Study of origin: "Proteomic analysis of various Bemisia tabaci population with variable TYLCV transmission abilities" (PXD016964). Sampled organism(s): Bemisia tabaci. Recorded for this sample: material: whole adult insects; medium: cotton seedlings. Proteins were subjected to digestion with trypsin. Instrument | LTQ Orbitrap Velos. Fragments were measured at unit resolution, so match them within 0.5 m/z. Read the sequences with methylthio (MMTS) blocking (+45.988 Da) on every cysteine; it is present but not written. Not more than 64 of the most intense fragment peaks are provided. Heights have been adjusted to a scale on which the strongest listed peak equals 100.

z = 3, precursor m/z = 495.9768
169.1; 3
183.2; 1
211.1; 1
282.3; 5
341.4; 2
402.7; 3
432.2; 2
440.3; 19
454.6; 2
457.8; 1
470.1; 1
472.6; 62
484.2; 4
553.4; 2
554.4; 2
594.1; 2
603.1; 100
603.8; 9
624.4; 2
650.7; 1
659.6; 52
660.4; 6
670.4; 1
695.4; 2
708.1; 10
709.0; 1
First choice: APLPLVSLAAVLGHK, probability 99%
Modified residues: none; Elemental formula: C70H120N18O17; Theoretical neutral mass: 1484.9079 Da; Matched intensity: 86%; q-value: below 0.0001; Organism: Bemisia tabaci; Observed mass: 1484.909 Da; Stretches of unproven order: P4-L8, V11-K15
Fragment annotation:
553.4 → y5
695.4 → y7
603.1 → y12²⁺
659.6 → y13²⁺
440.3 → y13³⁺
708.1 → y14²⁺
472.6 → y14³⁺
169.1 → b2
282.3 → b3